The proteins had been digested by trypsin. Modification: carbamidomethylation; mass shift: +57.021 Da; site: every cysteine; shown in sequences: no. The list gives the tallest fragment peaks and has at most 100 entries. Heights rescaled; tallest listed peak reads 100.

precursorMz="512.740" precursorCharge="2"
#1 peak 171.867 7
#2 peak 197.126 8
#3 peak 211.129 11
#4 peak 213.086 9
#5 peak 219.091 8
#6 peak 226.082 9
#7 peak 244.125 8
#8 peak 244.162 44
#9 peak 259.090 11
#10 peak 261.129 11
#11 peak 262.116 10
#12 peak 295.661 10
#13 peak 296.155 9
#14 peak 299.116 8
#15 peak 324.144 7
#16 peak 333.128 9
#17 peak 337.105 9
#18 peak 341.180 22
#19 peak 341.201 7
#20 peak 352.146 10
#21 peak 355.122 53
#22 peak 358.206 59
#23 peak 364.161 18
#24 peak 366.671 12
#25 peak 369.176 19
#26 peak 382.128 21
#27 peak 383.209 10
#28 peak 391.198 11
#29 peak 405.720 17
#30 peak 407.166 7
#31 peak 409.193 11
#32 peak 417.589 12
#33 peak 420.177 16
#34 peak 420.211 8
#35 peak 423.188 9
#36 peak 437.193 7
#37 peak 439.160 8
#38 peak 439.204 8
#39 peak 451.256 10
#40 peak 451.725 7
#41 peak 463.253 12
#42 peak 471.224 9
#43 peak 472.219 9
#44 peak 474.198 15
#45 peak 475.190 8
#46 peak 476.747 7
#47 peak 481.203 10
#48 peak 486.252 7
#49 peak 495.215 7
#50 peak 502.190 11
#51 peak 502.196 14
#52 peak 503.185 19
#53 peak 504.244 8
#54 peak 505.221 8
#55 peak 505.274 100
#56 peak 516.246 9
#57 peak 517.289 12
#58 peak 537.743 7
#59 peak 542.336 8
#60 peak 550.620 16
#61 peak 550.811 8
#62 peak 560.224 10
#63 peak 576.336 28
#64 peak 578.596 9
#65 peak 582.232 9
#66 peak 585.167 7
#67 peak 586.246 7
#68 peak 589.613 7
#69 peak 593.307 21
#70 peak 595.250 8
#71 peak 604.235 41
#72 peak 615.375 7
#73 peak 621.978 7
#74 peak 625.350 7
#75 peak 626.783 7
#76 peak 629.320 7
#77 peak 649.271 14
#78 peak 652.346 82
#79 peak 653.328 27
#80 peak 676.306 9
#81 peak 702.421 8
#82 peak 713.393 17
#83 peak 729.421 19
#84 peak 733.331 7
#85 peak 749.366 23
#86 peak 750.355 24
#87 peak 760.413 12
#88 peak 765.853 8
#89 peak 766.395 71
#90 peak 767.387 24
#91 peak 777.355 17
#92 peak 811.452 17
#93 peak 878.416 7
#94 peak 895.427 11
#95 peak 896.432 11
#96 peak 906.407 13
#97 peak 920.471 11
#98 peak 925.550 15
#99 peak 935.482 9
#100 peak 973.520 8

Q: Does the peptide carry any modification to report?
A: Modifications to report: none.

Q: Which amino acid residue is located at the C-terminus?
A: K (lysine).

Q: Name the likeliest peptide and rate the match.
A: EENFFNPK
How sure: very strong, 99%

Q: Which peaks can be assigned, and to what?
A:
- y2, 244.162
- b2, 259.090
- y3-NH3, 341.180
- b3-H2O, 355.122
- y3, 358.206
- y7-H2O^2, 439.204
- b4-H2O, 502.196
- b4-NH3, 503.185
- y4, 505.274
- b5-H2O, 649.271
- y5, 652.346
- y6-NH3, 749.366
- y6, 766.395
- y7-NH3, 878.416
- y7, 895.427
- y7 iso1, 896.432

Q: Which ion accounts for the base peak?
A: You are looking at y4 at m/z 505.274, which corresponds to the last 4 residues (FNPK), charge 1+.